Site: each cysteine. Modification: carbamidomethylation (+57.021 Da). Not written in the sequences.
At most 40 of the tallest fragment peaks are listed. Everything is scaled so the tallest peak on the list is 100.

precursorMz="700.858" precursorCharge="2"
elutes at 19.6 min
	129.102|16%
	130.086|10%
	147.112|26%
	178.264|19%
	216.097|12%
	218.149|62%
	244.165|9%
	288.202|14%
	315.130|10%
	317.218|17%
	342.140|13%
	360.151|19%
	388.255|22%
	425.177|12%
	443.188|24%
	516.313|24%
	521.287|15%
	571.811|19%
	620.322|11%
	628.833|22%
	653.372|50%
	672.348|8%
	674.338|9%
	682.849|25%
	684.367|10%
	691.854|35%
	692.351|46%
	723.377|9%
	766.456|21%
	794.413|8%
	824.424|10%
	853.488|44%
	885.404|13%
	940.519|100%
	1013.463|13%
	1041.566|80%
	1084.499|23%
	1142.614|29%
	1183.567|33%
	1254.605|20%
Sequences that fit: {"GSNTTSSLHQAVAK": "99%"}
Modifications: none
Share of listed intensity explained: 86%
Cleavages seen: 13 of 13
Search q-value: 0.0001
Source protein: Cytochrome b-c1 complex subunit 2, mitochondrial (UQCRC2, A0A096NHA5)
Position in protein: 302-315
Observed mass: 1399.701 Da
Peak identities: 940.52: y(9), 1041.57: y(10), 218.15: y(2), 653.37: y(6), 692.35: precursor-NH3++, 853.49: y(8), 691.85: precursor-H2O++, 1183.57: b(12), 1142.61: y(11), 147.11: y(1), 443.19: b(5)-H2O, 516.31: y(5), 1084.50: b(11), 628.83: y(12)++, 388.26: y(4), 766.46: y(7), 1254.61: b(13), 571.81: y(11)++, 360.15: b(4), 317.22: y(3), 129.10: y(1)-H2O, 521.29: y(10)++, 342.14: b(4)-H2O, 885.40: b(9), 1013.46: b(10), 216.10: int. NT, 620.32: y(12)-NH3++, 130.09: y(1)-NH3, 672.35: y(13)++

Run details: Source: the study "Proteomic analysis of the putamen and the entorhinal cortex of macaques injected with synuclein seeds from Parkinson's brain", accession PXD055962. Sample conditions: organism: Papio (baboon). Digestion: trypsin. MS/MS on Orbitrap Fusion Lumos, fragmentation by HCD.